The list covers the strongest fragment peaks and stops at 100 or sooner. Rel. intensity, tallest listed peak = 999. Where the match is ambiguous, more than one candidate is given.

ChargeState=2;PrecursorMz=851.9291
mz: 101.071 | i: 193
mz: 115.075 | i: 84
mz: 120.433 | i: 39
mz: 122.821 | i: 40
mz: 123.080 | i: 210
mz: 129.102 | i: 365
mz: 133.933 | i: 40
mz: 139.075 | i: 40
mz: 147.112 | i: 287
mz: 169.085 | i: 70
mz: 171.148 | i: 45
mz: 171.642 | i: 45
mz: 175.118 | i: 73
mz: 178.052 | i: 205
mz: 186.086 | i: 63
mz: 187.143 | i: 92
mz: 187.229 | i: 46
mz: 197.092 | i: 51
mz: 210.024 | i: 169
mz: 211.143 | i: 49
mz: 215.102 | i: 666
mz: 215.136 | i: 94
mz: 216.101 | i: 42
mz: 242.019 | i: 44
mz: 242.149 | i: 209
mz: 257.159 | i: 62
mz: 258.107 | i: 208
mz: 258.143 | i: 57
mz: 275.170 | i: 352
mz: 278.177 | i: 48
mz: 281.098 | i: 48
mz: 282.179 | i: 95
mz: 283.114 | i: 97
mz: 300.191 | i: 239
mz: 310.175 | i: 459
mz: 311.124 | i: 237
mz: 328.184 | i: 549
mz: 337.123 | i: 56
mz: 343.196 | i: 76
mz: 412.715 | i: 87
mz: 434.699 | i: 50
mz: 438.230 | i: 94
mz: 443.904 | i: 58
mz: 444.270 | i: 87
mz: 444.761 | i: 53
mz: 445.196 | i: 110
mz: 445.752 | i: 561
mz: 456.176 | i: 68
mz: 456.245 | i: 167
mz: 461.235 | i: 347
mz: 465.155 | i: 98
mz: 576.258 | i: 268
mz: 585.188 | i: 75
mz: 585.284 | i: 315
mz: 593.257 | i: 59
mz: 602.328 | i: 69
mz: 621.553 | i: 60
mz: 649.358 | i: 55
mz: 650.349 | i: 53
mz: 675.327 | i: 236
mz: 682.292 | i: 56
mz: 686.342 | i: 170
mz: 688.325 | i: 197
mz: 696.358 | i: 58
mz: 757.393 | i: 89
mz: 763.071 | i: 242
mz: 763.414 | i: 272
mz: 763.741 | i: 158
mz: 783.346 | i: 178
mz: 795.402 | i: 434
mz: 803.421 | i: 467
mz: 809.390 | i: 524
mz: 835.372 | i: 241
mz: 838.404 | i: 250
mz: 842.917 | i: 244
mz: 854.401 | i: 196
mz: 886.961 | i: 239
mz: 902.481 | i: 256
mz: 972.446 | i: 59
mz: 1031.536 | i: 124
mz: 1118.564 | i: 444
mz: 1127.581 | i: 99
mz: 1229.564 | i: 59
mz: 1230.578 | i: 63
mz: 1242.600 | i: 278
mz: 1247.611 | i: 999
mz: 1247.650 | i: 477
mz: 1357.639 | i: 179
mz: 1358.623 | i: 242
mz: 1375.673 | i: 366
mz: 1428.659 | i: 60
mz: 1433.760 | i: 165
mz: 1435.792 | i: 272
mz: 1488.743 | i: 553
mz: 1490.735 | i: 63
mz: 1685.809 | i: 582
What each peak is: 147.112 y1 +K; 275.170 y2 +Q; 461.235 y4 +GE; 576.258 y5 +D; 675.327 y6 +V; 803.421 y7 +K; 902.481 y8 +V; 1031.536 y9 +E; 1118.564 y10 +S; 1247.611 y11 +E; 1375.673 y12 +Q; 688.325 y12(2+); 1488.743 y13 +L; 795.402 y14(2+) +T; 215.102 b2 +[Acetyl]-AT; 328.184 b3 +L; 456.245 b4 +Q; 585.284 b5 +E; 1127.581 b10; 1242.600 b11 +D; 1428.659 b13 +GE; 129.102 y1-H2O; 257.159 y2-H2O; 258.143 y2-NH3; 1230.578 y11-NH3; 1357.639 y12-H2O; 1358.623 y12-NH3; 197.092 b2-H2O; 310.175 b3-H2O; 438.230 b4-H2O; 783.346 b7-H2O; 300.191 a3; 842.917 prec-H2O(2+); 187.143 int TL-CO; 215.136 int TL; 242.149 int LQ; 258.107 int QE; 343.196 int TLQ; 101.071 immonium Q
Best match: [Acetyl]-ATLQESEVKVDGEQK (firm)
Formula: C71H119N19O29
Calculated monoisotopic mass: 1701.8421 Da
Intensity explained: 58%
Bonds covered: 13 of 14
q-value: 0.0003
Residues whose order the peaks leave open: G12-E13

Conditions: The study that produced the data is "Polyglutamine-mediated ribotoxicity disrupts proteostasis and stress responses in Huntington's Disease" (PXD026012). Organisms in this study: Homo sapiens and Mus musculus. Sample details: method: HCD, Orbitrap MS/MS peak list (MaxQuant). Digestion enzyme: trypsin. The software merged each recognised isotope cluster into one peak at charge 1.